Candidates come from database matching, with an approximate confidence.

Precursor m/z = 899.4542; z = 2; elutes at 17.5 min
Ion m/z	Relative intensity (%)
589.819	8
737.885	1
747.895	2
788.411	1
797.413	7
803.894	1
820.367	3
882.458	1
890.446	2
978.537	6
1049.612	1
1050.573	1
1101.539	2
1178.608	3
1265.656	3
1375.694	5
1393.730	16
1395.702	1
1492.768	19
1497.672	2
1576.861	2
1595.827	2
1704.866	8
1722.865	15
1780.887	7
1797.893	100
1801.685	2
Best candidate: SPRPTSAPAIAESQVTEG
Probability: 99%
Could also be: -
Mods: none; Chemical formula: C75H124N22O29; Theoretical neutral mass: 1796.8905 Da; Bonds covered: 8 of 17; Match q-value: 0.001; Observed mass: 1796.894 Da
Matched peaks: 1797.893 -> prec | 1492.768 -> b15 | 1393.730 -> b14 | 1722.865 -> b17 | 1704.866 -> b17-18 | 589.819 -> b12(2+) | 797.413 -> b16(2+) | 978.537 -> b10 | 1375.694 -> b14-18 | 820.367 -> y8 | 1265.656 -> b13 | 1178.608 -> b12 | 1101.539 -> y11 | 1595.827 -> y16-18 | 890.446 -> prec-18(2+) | 788.411 -> b16-18(2+) | 737.885 -> b15-18(2+)

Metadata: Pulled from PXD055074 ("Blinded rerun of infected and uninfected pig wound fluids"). Material from Sus scrofa domesticus was analysed. Conditions of this sample: material: wound fluid from dressing; time: 24 hours post infection (day 1); extract: endogenous peptides (30 kDa filtrate). Digestion protease: trypsin. Which instrument? timsTOF HT.